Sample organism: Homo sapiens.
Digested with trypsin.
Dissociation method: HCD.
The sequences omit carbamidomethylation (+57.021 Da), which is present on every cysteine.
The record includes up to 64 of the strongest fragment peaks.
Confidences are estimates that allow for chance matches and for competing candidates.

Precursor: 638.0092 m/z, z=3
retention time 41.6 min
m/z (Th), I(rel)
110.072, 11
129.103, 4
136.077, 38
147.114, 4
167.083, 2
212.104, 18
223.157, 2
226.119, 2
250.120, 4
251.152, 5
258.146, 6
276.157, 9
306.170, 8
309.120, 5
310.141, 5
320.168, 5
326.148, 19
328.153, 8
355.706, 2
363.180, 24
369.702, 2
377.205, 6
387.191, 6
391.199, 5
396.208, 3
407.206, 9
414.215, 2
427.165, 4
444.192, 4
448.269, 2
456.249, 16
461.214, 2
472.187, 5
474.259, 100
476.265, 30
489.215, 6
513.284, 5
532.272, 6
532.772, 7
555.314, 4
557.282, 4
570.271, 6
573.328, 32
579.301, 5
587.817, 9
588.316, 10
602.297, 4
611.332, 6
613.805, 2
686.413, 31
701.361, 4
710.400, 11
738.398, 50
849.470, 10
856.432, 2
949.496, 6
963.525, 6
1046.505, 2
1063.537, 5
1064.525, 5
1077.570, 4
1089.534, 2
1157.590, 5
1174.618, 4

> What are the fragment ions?
147.114 y1, 276.157 y2, 377.205 y3, 474.259 y4, 573.328 y5, 686.413 y6, 849.470 y7, 963.525 y8, 1077.570 y9, 1174.618 y10, 587.817 y10^2+, 226.119 b2, 363.180 b3, 476.265 b4, 320.168 b5^2+, 738.398 b6, 369.702 b6^2+, 949.496 b8, 1063.537 b9, 532.272 b9^2+, 613.805 b10^2+, 129.103 y1-H2O, 258.146 y2-H2O, 456.249 y4-H2O, 555.314 y5-H2O, 1157.590 y10-NH3, 579.301 y10-NH3^2+, 1046.505 b9-NH3, 448.269 a4, 710.400 a6, 212.104 int. PN, 223.157 int. HI-CO, 251.152 int. HI, 310.141 int. PTE-H2O, 326.148 int. PNN, 328.153 int. PTE, 391.199 int. NYL, 414.215 int. HIY, 489.215 int. PNNY, 513.284 int. HIYV, 602.297 int. PNNYL, 701.361 int. PNNYLV, 110.072 immonium H, 136.077 immonium Y, 532.772 b9^2+ isotope, 588.316 y10^2+ isotope

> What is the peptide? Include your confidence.
PQHIYVPNNYLVPTEK (99%)

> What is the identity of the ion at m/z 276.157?
At m/z 276.157: y2, corresponding to the last 2 residues (EK), charge 1+.